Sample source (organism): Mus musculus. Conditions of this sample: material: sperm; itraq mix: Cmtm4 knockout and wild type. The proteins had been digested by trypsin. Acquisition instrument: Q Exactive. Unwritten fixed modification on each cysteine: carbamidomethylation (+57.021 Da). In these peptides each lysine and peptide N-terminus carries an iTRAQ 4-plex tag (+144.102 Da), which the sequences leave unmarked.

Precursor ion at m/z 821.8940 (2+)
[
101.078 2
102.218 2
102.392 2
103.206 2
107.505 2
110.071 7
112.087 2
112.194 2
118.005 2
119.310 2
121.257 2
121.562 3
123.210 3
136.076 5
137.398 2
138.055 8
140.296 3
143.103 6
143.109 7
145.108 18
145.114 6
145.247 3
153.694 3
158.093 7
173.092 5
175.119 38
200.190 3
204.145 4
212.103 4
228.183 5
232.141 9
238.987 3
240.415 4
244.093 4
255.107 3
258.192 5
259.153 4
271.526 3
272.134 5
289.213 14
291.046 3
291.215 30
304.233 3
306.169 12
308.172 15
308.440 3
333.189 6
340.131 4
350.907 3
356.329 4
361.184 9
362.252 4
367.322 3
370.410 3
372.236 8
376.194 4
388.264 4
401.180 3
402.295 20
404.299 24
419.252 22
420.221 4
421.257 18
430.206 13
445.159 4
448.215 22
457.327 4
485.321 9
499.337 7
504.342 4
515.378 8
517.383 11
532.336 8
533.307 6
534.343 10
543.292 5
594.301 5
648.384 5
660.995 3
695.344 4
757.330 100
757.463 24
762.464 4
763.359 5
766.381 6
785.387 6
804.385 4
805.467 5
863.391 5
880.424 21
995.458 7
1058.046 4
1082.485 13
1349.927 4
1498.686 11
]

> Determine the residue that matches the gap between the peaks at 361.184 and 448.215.
The gap is 87.031, which matches serine (S), residue mass 87.032.

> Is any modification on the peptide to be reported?
None to report.

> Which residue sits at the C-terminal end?
The residue is arginine (R).

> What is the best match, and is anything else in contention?
SESLSDNATAFSNR [0.99]

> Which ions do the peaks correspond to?
112.087 [Imm-R-17]; 145.108 [whole tag]; 158.093 [y1-17]; 175.119 [y1]; 204.145 [a1]; 232.141 [b1]; 272.134 [y2-17]; 333.189 [a2]; 361.184 [b2]; 376.194 [y3]; 420.221 [a3]; 430.206 [b3-18]; 448.215 [b3]; 543.292 [b4-18]; 594.301 [y5]; 695.344 [y6]; 763.359 [b6]; 766.381 [y7]; 880.424 [y8]; 995.458 [y9]; 1082.485 [y10]

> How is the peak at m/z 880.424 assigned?
That's y8 at m/z 880.424, in other words the last 8 residues (NATAFSNR), charge 1+.